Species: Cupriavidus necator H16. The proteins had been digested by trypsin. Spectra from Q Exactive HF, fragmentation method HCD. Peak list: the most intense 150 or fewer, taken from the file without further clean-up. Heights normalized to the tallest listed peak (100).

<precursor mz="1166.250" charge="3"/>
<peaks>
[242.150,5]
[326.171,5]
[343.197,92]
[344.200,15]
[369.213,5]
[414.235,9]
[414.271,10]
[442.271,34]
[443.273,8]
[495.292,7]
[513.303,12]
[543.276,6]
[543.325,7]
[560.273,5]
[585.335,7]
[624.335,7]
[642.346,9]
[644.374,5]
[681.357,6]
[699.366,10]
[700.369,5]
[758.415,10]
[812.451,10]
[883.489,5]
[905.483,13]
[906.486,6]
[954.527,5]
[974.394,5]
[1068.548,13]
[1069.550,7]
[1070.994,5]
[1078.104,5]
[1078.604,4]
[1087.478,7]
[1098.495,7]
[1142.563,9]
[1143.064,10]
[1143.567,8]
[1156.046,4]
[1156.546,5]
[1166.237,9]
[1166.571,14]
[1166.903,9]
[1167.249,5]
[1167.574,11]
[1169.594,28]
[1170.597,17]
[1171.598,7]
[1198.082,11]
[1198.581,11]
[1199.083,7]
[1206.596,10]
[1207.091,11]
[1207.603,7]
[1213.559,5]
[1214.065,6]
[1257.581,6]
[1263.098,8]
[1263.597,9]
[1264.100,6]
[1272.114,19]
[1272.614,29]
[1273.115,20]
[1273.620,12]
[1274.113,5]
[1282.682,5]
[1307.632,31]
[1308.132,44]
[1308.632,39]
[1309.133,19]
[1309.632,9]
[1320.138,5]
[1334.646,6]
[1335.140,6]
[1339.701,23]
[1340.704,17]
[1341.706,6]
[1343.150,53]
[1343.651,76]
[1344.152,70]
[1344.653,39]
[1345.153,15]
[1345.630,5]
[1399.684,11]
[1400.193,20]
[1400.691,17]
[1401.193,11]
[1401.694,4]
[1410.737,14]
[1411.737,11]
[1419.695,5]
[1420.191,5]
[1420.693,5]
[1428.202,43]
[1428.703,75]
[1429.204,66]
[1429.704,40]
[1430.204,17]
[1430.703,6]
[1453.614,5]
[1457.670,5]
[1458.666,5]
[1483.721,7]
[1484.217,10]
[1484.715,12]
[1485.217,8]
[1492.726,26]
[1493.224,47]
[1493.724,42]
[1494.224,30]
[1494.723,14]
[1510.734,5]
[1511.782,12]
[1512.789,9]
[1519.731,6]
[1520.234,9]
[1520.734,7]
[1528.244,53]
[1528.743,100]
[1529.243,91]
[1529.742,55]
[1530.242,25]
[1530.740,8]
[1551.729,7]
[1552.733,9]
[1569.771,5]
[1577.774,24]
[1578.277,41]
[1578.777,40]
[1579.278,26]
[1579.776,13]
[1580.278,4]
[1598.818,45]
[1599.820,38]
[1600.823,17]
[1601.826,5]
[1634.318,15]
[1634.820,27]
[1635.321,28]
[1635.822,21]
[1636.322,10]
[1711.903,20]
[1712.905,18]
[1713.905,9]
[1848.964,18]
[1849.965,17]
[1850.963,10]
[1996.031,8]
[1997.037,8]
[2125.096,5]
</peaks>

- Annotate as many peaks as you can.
  y5 at 543.325, y6 +T at 644.374, y7 +N at 758.415, y8 +F at 905.483, y9 +Y at 1068.548, y10 +T at 1169.594, y11 +I at 1282.682, y12 +G at 1339.701, y13 +A at 1410.737, y14 +T at 1511.782, y15 +S at 1598.818, y16 +I at 1711.903, y17 +H at 1848.964, y18 +F at 1996.031, y21(2+) +C[Carbamidomethyl]GA at 1142.563, y22(2+) +Q at 1206.596, y23(2+) +M at 1272.114, y24(2+) +A at 1307.632, y25(2+) +A at 1343.150, y26(2+) +I at 1399.684, y27(2+) +G at 1428.202, y28(2+) +E at 1492.726, y30(2+) +VA at 1577.774, y31(2+) +L at 1634.318, b3 +TQL at 343.197, b5 +VA at 513.303, b6 +E at 642.346, b7 +G at 699.366, b8 +I at 812.451, b9 +A at 883.489, b10 +A at 954.527, b29(2+) at 1528.244, y22-17(2+) at 1198.082, y23-18(2+) at 1263.098, y25-17(2+) at 1334.646, y27-17(2+) at 1419.695, b3-17 at 326.171, b5-18 at 495.292, b6-18 at 624.335, b7-18 at 681.357, b29-17(2+) at 1519.731, internal QL at 242.150, internal TPIG at 369.213, b3 isotope at 344.200, b7 isotope at 700.369, y8 isotope at 906.486, y9 isotope at 1069.550, y21(2+) isotope at 1143.064, y21(2+) 2nd isotope at 1143.567, y10 isotope at 1170.597, y10 2nd isotope at 1171.598, y22-17(2+) isotope at 1198.581, y22-17(2+) 2nd isotope at 1199.083, y22(2+) isotope at 1207.091, y22(2+) 2nd isotope at 1207.603, y23-18(2+) isotope at 1263.597, y23-18(2+) 2nd isotope at 1264.100, y23(2+) isotope at 1272.614, y23(2+) 2nd isotope at 1273.115, y23(2+) 3rd isotope at 1273.620, y24(2+) isotope at 1308.132, y24(2+) 2nd isotope at 1308.632, y24(2+) 3rd isotope at 1309.133, y25-17(2+) isotope at 1335.140, y12 isotope at 1340.704, y12 2nd isotope at 1341.706, y25(2+) isotope at 1343.651, y25(2+) 2nd isotope at 1344.152, y25(2+) 3rd isotope at 1344.653, y26(2+) isotope at 1400.193, y26(2+) 2nd isotope at 1400.691, y26(2+) 3rd isotope at 1401.193, y13 isotope at 1411.737, y27-17(2+) isotope at 1420.191, y27-17(2+) 2nd isotope at 1420.693, y27(2+) isotope at 1428.703, y27(2+) 2nd isotope at 1429.204, y27(2+) 3rd isotope at 1429.704, y28(2+) isotope at 1493.224, y28(2+) 2nd isotope at 1493.724, y28(2+) 3rd isotope at 1494.224, y14 isotope at 1512.789, b29-17(2+) isotope at 1520.234, b29-17(2+) 2nd isotope at 1520.734, b29(2+) isotope at 1528.743, b29(2+) 2nd isotope at 1529.243, b29(2+) 3rd isotope at 1529.742, y30(2+) isotope at 1578.277, y30(2+) 2nd isotope at 1578.777, y30(2+) 3rd isotope at 1579.278, y15 isotope at 1599.820, y15 2nd isotope at 1600.823, y15 3rd isotope at 1601.826, y31(2+) isotope at 1634.820, y31(2+) 2nd isotope at 1635.321, y31(2+) 3rd isotope at 1635.822, y16 isotope at 1712.905, y16 2nd isotope at 1713.905, y17 isotope at 1849.965, y17 2nd isotope at 1850.963, y18 isotope at 1997.037

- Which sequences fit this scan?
  TQLVAEGIAAMQC[Carbamidomethyl]GAFHISTAGITYFNTTPIGR
P(correct): 99%
Alternatives: none found

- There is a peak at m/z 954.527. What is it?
  mz=954.527; ion=b10; description=the first 10 residues (TQLVAEGIAA), charge 1+

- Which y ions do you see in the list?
  y5, y6, y7, y8, y9, y10, y11, y12, y13, y14, y15, y16, y17, y18, y21, y22, y23, y24, y25, y26, y27, y28, y30 and y31.

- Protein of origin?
  Argininosuccinate synthase (argG, Q0JY61), residues 75 to 107.

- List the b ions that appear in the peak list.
  b3, b5, b6, b7, b8, b9, b10 and b29.